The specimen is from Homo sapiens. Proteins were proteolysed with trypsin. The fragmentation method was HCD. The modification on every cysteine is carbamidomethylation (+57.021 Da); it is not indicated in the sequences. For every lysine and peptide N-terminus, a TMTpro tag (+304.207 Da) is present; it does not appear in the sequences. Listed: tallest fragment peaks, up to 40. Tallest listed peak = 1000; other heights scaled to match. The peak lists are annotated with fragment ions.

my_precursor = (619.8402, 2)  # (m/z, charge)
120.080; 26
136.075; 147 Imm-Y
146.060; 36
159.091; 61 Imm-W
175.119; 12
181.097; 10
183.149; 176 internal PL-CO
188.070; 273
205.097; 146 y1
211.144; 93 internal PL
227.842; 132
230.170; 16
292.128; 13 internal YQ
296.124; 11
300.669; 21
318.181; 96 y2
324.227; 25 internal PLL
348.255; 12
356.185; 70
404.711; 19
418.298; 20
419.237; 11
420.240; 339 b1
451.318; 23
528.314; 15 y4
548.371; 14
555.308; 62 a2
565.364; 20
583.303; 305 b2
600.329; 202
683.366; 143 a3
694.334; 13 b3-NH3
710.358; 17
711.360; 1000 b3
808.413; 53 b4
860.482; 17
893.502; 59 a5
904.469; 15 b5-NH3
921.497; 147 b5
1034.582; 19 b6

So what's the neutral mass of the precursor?
It comes to 1237.666 Da, via (m/z − 1.00728) × 2.

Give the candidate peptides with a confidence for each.
1. DYQPLLW - 99%